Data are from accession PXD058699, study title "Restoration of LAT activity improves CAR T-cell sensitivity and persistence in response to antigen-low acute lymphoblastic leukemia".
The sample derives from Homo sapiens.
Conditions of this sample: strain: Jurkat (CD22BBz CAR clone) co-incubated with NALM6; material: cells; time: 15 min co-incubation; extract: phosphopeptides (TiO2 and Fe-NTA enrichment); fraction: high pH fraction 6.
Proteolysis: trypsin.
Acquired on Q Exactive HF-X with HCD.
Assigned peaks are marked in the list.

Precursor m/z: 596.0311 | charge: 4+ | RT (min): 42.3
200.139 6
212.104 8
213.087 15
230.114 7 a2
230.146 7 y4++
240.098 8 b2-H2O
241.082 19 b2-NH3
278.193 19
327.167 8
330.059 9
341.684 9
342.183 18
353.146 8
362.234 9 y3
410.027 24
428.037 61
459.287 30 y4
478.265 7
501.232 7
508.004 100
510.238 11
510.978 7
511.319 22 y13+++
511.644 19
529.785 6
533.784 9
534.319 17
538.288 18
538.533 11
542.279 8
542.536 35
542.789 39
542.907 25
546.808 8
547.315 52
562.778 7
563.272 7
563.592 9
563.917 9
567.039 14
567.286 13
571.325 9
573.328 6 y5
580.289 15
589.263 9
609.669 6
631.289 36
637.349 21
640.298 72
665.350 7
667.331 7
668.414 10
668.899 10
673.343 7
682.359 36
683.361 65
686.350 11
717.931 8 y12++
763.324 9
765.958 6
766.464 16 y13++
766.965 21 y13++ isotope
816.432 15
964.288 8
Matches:
1. QEES[Phospho]ES[Phospho]PVER[Label:13C(6)]PLK[Label:2H(4)]ENPPNK[Label:2H(4)], 50%